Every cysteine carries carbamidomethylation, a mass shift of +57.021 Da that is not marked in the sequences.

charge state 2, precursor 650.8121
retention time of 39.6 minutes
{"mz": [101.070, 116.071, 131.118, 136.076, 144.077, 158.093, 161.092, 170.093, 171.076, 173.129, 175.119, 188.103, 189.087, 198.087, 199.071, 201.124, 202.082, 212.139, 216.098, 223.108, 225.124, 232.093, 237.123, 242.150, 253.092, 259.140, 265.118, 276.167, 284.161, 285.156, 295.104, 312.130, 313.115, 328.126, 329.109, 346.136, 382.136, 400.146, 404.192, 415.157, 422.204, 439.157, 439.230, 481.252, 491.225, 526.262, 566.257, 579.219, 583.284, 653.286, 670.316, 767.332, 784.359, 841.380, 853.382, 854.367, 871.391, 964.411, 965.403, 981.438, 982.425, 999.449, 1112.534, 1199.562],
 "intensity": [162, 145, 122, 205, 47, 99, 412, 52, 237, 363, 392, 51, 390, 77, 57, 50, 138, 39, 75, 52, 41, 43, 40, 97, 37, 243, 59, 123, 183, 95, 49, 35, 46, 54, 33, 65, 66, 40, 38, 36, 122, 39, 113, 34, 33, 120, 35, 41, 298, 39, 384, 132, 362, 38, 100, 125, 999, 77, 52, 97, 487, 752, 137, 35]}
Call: TSIQSNSGSYTR, probability 99%
Modified residues: none
Mass error: +3.2 ppm
Backbone bonds with an ion: 11 of 11
Residues the ladder does not order: none
Peak identities: y8+ (871.391); y9+ (999.449); y9-NH3+ (982.425); a2+ (161.092); y1+ (175.119); b2+ (189.087); y6+ (670.316); SI-CO internal (173.129); y7+ (784.359); y5+ (583.284); y2-NH3+ (259.140); b2-H2O+ (171.076); imm Y (136.076); b3-H2O+ (284.161); imm Q (101.070); SN internal (202.082); y10+ (1112.534); y7-NH3+ (767.332); y8-NH3+ (854.367); y2+ (276.167); y3-NH3+ (422.204); y4+ (526.262); y3+ (439.230); y8-H2O+ (853.382); y1-NH3+ (158.093); y9-H2O+ (981.438); IQ internal (242.150); QS-H2O internal (198.087); QS internal (216.098); SNSG internal (346.136); YT internal (265.118); QS-CO internal (188.103); SI internal (201.124); SGS internal (232.093); YT-CO internal (237.123); y6-NH3+ (653.286); y11+ (1199.562); y5-NH3+ (566.257); y9-H2O++ (491.225)

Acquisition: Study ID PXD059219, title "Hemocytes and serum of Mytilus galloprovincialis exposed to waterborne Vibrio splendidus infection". Sample from Mytilus galloprovincialis. Sample conditions: run type: fraction series; material: hemocytes; tmt mix: 5 control and 5 Vibrio splendidus infected pools; fraction: high pH fraction 1. Protease: trypsin. The experiment used LTQ Orbitrap Elite as its mass spectrometer.